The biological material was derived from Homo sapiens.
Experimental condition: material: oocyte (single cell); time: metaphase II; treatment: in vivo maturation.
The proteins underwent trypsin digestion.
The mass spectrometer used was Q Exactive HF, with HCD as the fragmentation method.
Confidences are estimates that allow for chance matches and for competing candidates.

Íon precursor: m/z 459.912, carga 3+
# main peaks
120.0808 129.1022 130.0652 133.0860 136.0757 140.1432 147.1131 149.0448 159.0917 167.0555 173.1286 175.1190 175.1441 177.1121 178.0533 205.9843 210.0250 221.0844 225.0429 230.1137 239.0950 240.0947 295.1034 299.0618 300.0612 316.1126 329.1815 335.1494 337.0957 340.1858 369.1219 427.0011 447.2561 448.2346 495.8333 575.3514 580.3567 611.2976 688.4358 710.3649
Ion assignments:
175.12,y1 +R
335.15,y2 +C(cam)
448.23,y3 +L
611.30,y4 +Y
710.36,y5 +V
230.11,b2 +TQ
329.18,b3 +V
136.08,immonium Y
Likeliest peptide: TQVPLEVYLC(cam)R
ID confidence: very strong
Not ruled out: none
Elemental formula: C61H100N16O18S
Calculated mass: 1376.7122 Da
Cleavages seen: 7 of 10
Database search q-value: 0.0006
Source protein: Inactive protein-arginine deiminase type-6 (PADI6, Q6TGC4)
Position in protein: 311-321
Species: Homo sapiens
Measured neutral mass: 1376.714 Da
Termini: one end was not made by the enzyme
Order taken from the database: T1-Q2, P4-E6